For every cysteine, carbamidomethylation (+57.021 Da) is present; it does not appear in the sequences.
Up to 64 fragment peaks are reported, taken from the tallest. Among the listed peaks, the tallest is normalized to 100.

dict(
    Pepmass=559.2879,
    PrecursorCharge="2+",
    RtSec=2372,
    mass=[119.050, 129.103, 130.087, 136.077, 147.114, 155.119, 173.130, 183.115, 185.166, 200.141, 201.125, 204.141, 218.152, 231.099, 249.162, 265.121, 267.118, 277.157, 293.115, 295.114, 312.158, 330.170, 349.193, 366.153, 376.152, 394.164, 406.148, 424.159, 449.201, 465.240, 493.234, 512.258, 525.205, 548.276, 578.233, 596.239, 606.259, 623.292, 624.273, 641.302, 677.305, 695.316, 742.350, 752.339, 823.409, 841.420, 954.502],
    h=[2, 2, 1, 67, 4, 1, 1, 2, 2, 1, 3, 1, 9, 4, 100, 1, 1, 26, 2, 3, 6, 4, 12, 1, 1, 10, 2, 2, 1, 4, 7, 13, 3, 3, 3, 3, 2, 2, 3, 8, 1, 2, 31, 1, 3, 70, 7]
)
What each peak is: y1-18 (129.103), y1-17 (130.087), Imm-Y (136.077), y1 (147.114), y2-18 (200.141), y2-17 (201.125), y2 (218.152), int. TE (231.099), a2 (249.162), int. EY-28 (265.121), int. YM-28 (267.118), b2 (277.157), int. EY (293.115), int. YM (295.114), int. VTE-18 (312.158), int. VTE (330.170), y3 (349.193), int. YMA (366.153), int. TEY-18 (376.152), int. TEY (394.164), int. EYM-18 (406.148), int. EYM (424.159), int. VTEY (493.234), y4 (512.258), int. TEYM (525.205), y5-18 (623.292), y5-17 (624.273), y5 (641.302), y6 (742.350), y7-18 (823.409), y7 (841.420), y8 (954.502)
Match: YIVTEYMAK
Probability correct: 99%
Theoretical neutral mass: 1116.5525 Da
Backbone bonds with an ion: 8 of 8
Protein: Tyrosine-protein kinase CSK (CSK, P41240)
Protein positions: 263-271
Organism: Homo sapiens
Observed mass: 1116.561 Da
Order not shown by the fragments: none

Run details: The sample was obtained from Homo sapiens. The peptide ions were fragmented by HCD.